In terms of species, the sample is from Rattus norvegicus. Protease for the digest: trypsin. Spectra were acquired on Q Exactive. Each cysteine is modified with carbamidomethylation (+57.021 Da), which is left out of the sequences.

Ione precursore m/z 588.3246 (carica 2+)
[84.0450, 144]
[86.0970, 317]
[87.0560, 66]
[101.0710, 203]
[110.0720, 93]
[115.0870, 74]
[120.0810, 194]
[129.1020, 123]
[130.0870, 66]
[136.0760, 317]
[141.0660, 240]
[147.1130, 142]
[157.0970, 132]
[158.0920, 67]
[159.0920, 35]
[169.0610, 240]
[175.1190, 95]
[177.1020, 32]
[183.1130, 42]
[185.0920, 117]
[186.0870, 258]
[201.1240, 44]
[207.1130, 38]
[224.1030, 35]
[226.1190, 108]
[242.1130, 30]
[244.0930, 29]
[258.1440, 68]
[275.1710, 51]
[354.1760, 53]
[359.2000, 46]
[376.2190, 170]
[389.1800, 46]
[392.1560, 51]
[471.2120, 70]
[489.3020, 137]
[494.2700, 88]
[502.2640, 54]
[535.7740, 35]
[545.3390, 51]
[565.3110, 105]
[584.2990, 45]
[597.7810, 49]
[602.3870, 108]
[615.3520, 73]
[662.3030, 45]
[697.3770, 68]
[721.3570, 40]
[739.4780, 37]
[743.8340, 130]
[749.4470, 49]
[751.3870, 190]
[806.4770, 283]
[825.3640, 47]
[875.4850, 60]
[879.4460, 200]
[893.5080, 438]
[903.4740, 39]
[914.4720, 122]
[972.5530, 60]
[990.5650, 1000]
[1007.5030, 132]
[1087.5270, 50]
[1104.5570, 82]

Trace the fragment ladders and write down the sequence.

The neutral mass is 1174.635 Da for the 2+ precursor at m/z 588.3246.

y ions in order from the C-terminus, measured from water plus a proton (19.018):
y1 147.1130: +128.0952 = K
y2 275.1710: +128.0580 = Q
y3 376.2190: +101.0480 = T
y4 489.3020: +113.0830 = L/I
y5 602.3870: +113.0850 = L/I
y7 806.4770: +204.0900 = possibly F + G (order not shown)
y8 893.5080: +87.0310 = S
y9 990.5650: +97.0570 = P
Gap from the last y ion to MH+: 185.08 = possibly A + N, or G + Q (order not shown)

Sequence with mass gaps: <gap 185.08>PS<gap 204.0900>LLTQK. L is written for L/I.

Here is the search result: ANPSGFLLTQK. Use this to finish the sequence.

AN accounts for the 185.08 gap (calc. 185.080).
GF accounts for the 204.0900 gap (calc. 204.090).
The whole peptide comes to 1174.635 Da, against 1174.635 measured.

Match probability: 99%
Fragment annotation:
147.1130 y1
275.1710 y2
376.2190 y3
489.3020 y4
602.3870 y5
806.4770 y7
893.5080 y8
990.5650 y9
186.0870 b2
129.1020 y1-18
130.0870 y1-17
258.1440 y2-17
972.5530 y9-18
169.0610 b2-17
158.0920 a2
157.0970 internal-PS-28
185.0920 internal-PS
224.1030 internal-PSG-18
242.1130 internal-PSG
389.1800 internal-PSGF
502.2640 internal-PSGFL
615.3520 internal-PSGFLL
84.0450 imm. Q-17
86.0970 imm. L/I
87.0560 imm. N
101.0710 imm. Q
120.0810 imm. F
Likely also present: APQQWATFAR, charge 2, m/z 588.30; its peaks: y1 175.1190, y4 494.2700, y5 565.3110, y6 751.3870, y7 879.4460, y8 1007.5030, y9 1104.5570